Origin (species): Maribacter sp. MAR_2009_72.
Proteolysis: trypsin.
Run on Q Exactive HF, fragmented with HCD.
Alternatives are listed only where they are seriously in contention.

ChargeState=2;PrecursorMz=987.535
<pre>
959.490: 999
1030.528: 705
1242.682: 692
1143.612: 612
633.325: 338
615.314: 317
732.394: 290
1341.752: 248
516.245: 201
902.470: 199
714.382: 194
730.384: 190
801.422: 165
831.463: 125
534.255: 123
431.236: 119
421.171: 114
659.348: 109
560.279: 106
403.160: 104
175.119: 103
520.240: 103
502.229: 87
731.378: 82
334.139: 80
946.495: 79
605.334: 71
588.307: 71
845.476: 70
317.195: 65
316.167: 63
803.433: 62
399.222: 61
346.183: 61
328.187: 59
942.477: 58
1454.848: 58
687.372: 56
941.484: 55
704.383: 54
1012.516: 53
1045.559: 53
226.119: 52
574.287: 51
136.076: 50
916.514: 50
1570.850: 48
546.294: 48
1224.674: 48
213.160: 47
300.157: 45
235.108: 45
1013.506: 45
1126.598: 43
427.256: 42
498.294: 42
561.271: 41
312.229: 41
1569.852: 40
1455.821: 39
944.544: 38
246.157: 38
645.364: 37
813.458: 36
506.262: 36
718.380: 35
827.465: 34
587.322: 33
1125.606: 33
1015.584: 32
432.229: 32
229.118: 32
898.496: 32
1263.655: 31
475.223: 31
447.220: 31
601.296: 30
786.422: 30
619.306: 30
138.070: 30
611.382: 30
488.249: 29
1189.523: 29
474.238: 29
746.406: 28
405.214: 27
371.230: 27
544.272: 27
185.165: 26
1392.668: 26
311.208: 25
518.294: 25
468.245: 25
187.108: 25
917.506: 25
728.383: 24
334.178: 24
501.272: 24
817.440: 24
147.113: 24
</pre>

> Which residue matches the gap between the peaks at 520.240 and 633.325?
The distance between the peaks is 113.085, which fits the residue mass of leucine or isoleucine (L/I), 113.084.

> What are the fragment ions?
y(1) +R 175.12 | y(2) +A 246.16 | y(3) +A 317.20 | y(4) +N 431.24 | y(5) +E 560.28 | y(6) +V 659.35 | y(7) +A 730.38 | y(8) +A 801.42 | y(9) +T 902.47 | y(10) +G 959.49 | y(11) +A 1030.53 | y(12) +L 1143.61 | y(13) +V 1242.68 | y(14) +V 1341.75 | y(16) +DL 1569.85 | b(2) +VS 187.11 | b(3) +F 334.18 | b(4) +A 405.21 | b(5) +D 520.24 | b(6) +L 633.33 | b(7) +V 732.39 | b(8) +V 831.46 | b(9) +L 944.54 | b(10) +A 1015.58 | y(10)-H2O 941.48 | y(11)-H2O 1012.52 | y(11)-NH3 1013.51 | y(12)-H2O 1125.61 | y(13)-H2O 1224.67 | b(3)-H2O 316.17 | b(5)-H2O 502.23 | b(6)-H2O 615.31 | b(7)-H2O 714.38 | b(8)-H2O 813.46 | a(6) 605.33 | int. LV-CO 185.17 | int. LV 213.16 | int. DL 229.12 | int. SF 235.11 | int. ADL 300.16 | int. LVV 312.23 | int. DLV 328.19 | int. FAD 334.14 | int. ADLV 399.22 | int. SFAD 421.17 | int. DLVV 427.26 | y(16) M+1 1570.85

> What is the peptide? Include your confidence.
VSFADLVVLAGTAAVENAAR, probability 0.99

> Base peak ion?
The peak at m/z 959.490 is the ion y(10), which here means the last 10 residues (GTAAVENAAR), charge 1+.